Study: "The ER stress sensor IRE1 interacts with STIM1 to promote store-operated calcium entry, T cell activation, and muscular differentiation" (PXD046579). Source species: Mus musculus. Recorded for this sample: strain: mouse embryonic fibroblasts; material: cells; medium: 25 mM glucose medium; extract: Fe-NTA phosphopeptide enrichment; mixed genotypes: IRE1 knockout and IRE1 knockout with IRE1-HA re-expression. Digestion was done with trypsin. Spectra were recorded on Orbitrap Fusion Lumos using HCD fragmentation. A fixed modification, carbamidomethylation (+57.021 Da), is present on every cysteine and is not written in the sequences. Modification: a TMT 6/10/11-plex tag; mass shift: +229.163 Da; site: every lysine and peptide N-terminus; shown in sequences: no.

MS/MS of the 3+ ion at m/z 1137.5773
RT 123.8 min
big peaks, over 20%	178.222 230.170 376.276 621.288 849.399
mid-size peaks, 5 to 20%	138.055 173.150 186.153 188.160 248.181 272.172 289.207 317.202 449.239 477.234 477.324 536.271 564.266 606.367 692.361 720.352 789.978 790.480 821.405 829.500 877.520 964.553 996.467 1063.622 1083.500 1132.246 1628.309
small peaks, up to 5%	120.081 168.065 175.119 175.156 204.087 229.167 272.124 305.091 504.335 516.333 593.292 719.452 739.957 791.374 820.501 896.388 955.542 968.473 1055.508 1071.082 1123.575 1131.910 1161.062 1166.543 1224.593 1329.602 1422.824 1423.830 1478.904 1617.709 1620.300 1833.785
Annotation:
- y1 +K, 376.276
- y2 +T, 477.324
- y3 +E, 606.367
- y4 +L, 719.452
- y5 +T, 820.501
- y6 +G, 877.520
- y7 +S, 964.553
- y8 +V, 1063.622
- y11 2+ +TGK, 789.978
- b1 +S, 317.202
- b2 +C, 477.234
- b3 +S, 564.266
- b4 +G, 621.288
- b5 +V, 720.352
- b6 +E, 849.399
- b7 +F, 996.467
- b8 +S, 1083.500
- b9-H2O, 1166.543
- a1, 289.207
- a2, 449.239
- a3, 536.271
- a4, 593.292
- a5, 692.361
- a6, 821.405
- a7, 968.473
- a8, 1055.508
- p-NH3 3+, 1131.910
- int(CSG), 305.091
- int(TGK), 516.333
- immonium F, 120.081
- tag ion, 230.170
- y11 2+ 13C, 790.480
- p-NH3 3+ 13C, 1132.246
Assignment: SCSGVEFSTSGSSNTDTGKVSGTLETK
How sure: 99%
Precursor mass error: -0.8 ppm
Cleavages seen: 17 of 26
Taxon: Mus musculus